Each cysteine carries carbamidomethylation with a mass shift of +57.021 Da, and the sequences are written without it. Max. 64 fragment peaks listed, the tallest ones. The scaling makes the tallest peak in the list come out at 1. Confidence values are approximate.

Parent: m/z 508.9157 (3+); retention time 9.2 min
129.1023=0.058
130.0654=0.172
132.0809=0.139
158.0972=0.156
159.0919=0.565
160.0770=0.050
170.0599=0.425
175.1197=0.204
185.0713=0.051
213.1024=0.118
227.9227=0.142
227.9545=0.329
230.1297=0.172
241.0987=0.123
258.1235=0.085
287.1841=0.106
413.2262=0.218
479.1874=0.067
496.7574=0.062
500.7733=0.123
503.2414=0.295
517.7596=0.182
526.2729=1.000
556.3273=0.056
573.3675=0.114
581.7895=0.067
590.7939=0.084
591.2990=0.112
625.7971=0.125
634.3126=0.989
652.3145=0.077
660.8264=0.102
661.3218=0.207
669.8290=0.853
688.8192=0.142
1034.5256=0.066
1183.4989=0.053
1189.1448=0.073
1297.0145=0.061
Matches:
1. WASEPEHDNRKR (near certain)
PTMs: none | Formula: C64H97N23O21 | Precursor error: +1.5 ppm | Share of listed intensity explained: 71% | Bonds covered: 7 of 11 | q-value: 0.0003 | Measured neutral mass: 1523.725 Da
Ion assignments: 159.0919 is imm. W, 175.1197 is y1, 230.1297 is a2, 258.1235 is b2, 287.1841 is y4²⁺, 413.2262 is y6²⁺, 479.1874 is int PEHD, 503.2414 is p-NH3³⁺, 517.7596 is y8-NH3²⁺, 526.2729 is y8²⁺, 556.3273 is y4-NH3, 573.3675 is y4, 581.7895 is y9-H2O²⁺, 590.7939 is y9²⁺, 591.2990 is y9²⁺ M+1, 625.7971 is y10-NH3²⁺, 634.3126 is y10²⁺, 660.8264 is y11-H2O²⁺, 661.3218 is y11-NH3²⁺, 669.8290 is y11²⁺, 1034.5256 is y8-NH3

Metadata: The study's record names Mus musculus and Heterocephalus glaber. Sample details: extract: in-gel tryptic digest. Peptides were produced with trypsin as the protease. Precursors were fragmented using HCD; instrument: Orbitrap Exploris 480.